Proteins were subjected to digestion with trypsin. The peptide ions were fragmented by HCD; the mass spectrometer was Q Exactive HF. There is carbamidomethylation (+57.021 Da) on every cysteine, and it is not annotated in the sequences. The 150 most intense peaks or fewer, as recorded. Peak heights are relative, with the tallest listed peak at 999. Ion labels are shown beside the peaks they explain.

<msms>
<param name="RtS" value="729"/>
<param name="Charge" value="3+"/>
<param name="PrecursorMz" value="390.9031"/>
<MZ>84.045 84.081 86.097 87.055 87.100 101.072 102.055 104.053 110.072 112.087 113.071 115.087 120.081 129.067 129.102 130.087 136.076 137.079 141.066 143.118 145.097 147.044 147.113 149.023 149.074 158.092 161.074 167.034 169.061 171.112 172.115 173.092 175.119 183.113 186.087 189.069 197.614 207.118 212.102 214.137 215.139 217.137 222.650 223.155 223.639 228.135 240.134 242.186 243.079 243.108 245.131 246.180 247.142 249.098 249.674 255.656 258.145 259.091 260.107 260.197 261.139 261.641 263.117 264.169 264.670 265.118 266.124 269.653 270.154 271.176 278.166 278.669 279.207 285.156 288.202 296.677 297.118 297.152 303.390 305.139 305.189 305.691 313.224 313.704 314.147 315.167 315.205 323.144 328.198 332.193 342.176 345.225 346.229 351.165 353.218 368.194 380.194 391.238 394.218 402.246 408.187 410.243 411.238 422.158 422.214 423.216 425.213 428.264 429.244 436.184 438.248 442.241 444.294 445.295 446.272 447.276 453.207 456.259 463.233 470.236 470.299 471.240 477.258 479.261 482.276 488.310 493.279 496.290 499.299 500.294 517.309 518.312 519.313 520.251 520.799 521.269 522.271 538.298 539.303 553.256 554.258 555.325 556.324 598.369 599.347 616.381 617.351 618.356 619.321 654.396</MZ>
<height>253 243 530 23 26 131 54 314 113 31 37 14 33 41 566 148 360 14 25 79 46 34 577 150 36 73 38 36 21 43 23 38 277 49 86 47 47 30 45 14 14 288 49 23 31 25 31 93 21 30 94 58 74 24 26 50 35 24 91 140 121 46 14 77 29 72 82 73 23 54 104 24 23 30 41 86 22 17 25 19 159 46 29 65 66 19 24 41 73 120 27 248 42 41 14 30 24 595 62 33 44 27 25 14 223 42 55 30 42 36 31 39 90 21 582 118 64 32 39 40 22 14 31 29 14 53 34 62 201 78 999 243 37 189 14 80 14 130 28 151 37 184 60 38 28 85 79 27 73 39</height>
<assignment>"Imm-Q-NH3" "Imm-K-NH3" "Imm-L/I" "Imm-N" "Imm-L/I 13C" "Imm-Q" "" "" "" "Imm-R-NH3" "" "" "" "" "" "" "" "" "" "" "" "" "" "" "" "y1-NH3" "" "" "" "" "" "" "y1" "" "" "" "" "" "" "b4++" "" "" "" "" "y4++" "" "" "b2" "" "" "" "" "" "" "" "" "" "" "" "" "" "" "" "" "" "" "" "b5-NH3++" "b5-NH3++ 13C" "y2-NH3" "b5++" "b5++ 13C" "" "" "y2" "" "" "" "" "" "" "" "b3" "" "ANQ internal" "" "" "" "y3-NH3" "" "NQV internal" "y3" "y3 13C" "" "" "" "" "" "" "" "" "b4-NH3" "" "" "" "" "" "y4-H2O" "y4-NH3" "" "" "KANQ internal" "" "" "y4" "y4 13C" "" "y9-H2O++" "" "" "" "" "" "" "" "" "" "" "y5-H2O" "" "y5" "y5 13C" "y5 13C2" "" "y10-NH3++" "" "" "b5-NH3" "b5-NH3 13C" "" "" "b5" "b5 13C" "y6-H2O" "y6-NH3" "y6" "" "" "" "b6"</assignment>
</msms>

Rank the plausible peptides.
1. LKANQVATGIR - 0.99